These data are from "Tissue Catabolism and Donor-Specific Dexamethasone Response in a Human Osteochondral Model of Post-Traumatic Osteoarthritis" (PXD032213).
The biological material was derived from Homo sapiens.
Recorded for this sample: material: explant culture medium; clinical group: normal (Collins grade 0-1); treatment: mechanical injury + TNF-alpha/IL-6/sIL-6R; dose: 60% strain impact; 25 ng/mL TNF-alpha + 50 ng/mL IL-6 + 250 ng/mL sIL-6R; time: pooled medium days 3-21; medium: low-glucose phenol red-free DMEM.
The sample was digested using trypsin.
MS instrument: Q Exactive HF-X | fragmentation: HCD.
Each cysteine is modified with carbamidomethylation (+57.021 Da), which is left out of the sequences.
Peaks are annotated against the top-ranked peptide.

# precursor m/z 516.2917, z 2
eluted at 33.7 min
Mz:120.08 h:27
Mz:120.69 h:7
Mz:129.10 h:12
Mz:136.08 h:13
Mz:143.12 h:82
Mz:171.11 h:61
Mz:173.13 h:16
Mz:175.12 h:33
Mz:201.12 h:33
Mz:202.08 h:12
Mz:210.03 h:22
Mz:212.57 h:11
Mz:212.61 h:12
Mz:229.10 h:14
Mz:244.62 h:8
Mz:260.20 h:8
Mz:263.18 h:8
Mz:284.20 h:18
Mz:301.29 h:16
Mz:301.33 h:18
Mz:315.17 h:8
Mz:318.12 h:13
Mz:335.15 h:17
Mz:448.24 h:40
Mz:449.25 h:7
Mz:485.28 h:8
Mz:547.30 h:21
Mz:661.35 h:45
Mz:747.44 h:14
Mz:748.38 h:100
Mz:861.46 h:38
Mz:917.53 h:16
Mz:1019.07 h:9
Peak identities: a2 at 143.12, b2 at 171.11, internal-LS-CO at 173.13, y1 at 175.12, internal-LS at 201.12, internal-SN at 202.08, b3 at 284.20, internal-LSN at 315.17, y2-NH3 at 318.12, y2 at 335.15, y3 at 448.24, b5 at 485.28, y4 at 547.30, y5 at 661.35, y6 at 748.38, y7 at 861.46
Match: GLLSNVLCR
Assignment confidence: almost certain
Precursor error: +9.2 ppm | Matched intensity: 71% | Backbone bonds with an ion: 7 of 8 | Species: Homo sapiens | Observed mass: 1030.569 Da | Order taken from the database: G1-L2